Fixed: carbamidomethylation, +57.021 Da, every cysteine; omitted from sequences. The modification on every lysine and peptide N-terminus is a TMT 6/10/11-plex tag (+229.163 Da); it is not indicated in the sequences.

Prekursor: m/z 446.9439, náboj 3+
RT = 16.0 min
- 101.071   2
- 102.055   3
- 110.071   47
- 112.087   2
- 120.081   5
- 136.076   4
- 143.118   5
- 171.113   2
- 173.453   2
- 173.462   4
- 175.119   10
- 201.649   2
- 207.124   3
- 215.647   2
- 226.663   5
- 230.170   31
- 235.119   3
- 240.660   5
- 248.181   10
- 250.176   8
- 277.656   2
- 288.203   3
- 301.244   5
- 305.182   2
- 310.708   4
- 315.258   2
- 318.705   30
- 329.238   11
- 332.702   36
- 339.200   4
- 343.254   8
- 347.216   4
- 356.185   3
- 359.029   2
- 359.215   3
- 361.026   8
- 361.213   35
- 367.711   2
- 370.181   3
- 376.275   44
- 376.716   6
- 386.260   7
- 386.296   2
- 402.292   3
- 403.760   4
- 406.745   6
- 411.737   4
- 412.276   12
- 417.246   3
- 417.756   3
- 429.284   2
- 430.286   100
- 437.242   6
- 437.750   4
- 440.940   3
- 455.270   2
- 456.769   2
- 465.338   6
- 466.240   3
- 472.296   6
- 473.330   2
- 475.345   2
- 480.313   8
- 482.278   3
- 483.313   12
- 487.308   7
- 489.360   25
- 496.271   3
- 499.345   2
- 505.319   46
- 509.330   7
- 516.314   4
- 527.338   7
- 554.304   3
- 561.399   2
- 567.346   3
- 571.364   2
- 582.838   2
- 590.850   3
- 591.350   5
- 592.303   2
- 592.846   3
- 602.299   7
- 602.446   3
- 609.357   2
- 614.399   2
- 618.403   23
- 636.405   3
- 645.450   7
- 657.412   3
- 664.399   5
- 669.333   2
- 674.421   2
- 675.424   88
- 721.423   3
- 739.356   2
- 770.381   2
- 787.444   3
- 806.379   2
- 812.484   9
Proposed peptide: VTPHGLEK
P(correct): 0.99
Mods: only the fixed ones; Formula: C55[13C]8H105N13[15N]2O16; Calculated monoisotopic mass: 1337.8073 Da; Precursor mass error: +1.9 ppm; Cleavages seen: 7 of 7; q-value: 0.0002; Order taken from the database: none
Labelled peaks: [(376.275, "y1+ +K"), (505.319, "y2+ +E"), (618.403, "y3+ +L"), (675.424, "y4+ +G"), (812.484, "y5+ +H"), (406.745, "y5++"), (455.270, "y6++ +P"), (329.238, "b1+ +V"), (430.286, "b2+ +T"), (527.338, "b3+ +P"), (664.399, "b4+ +H"), (332.702, "b4++"), (721.423, "b5+ +G"), (361.213, "b5++"), (417.756, "b6++ +L"), (482.278, "b7++ +E"), (487.308, "y2-H2O+"), (657.412, "y4-H2O+"), (412.276, "b2-H2O+"), (509.330, "b3-H2O+"), (301.244, "a1+"), (402.292, "a2+"), (499.345, "a3+"), (636.405, "a4+"), (440.940, "prec-H2O+++"), (143.118, "int GL-CO"), (171.113, "int GL"), (207.124, "int PH-CO"), (235.119, "int PH"), (102.055, "immonium E"), (110.071, "immonium H"), (230.170, "intact tag")]

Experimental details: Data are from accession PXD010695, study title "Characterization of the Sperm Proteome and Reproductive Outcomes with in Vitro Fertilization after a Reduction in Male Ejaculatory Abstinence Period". Organism(s): Homo sapiens. Experimental condition: material: sperm from semen; clinical group: normal. Protease for the digest: trypsin. Spectra from Orbitrap Fusion, fragmentation method HCD.